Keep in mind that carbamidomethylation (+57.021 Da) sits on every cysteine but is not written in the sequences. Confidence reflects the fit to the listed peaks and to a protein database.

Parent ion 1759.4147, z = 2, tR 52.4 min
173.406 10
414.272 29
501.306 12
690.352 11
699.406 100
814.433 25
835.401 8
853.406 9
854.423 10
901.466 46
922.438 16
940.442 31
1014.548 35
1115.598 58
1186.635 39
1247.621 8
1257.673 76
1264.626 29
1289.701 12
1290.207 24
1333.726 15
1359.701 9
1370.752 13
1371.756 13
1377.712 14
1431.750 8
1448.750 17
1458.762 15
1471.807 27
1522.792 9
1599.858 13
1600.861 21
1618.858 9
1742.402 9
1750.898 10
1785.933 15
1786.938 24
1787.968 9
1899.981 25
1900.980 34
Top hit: FVIDGASYSPQVLAGLNWQTIAATLSDPTSPVAK
ID confidence: almost certain
Mass error: +0.2 ppm
Share of listed intensity explained: 90%
Taxon: Ferrimicrobium acidiphilum
Stretches of unproven order: F1-S7, P10-V12, G15-L16, P28-T29, P31-K34
Identified fragments: y4 (414.272) | y5 (501.306) | b7 (690.352) | y7 (699.406) | y8 (814.433) | b8-H2O (835.401) | b8 (853.406) | y9 (901.466) | b9-H2O (922.438) | b9 (940.442) | y10 (1014.548) | y11 (1115.598) | y12 (1186.635) | y13 (1257.673) | b12 (1264.626) | y25++ (1289.701) | y25++ M+1 (1290.207) | b13-H2O (1359.701) | y14 (1370.752) | y14 M+1 (1371.756) | b13 (1377.712) | b14 (1448.750) | y15 (1471.807) | y16 (1599.858) | y16 M+1 (1600.861) | b16 (1618.858) | prec-NH3++ (1750.898) | y17 (1785.933) | y17 M+1 (1786.938) | y18 (1899.981) | b18-H2O (1900.980)

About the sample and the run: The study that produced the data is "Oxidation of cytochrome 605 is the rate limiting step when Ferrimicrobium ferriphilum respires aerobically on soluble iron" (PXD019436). The sample originates from Ferrimicrobium acidiphilum DSM 19497. The sample: strain: DSM 19497; material: cells. Proteolysis: trypsin. The peptide ions were fragmented by HCD; the mass spectrometer was Orbitrap Fusion.